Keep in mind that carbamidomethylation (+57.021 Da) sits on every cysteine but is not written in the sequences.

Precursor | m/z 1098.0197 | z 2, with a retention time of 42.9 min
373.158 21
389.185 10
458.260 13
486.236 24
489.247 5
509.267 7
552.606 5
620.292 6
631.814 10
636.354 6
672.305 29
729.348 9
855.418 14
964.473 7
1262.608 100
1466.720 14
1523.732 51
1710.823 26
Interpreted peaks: {"1262.608": "y(11)", "631.814": "y(11)^2", "1466.720": "y(13)", "1523.732": "y(14)", "855.418": "y(15)^2", "373.158": "b(3)", "486.236": "b(4)", "672.305": "b(5)", "729.348": "b(6)"}
Rank 1: [Gln->pyro-Glu]-QNFIWGGFPGPEKEFEMAK
P(correct): 0.60

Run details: This one is from Arabidopsis thaliana. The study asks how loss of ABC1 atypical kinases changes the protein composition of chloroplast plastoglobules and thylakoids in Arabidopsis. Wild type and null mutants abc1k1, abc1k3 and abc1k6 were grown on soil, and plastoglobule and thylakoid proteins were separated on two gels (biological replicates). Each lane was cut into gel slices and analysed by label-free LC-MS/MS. Enzymatic digestion was performed using trypsin. Run on Q Exactive.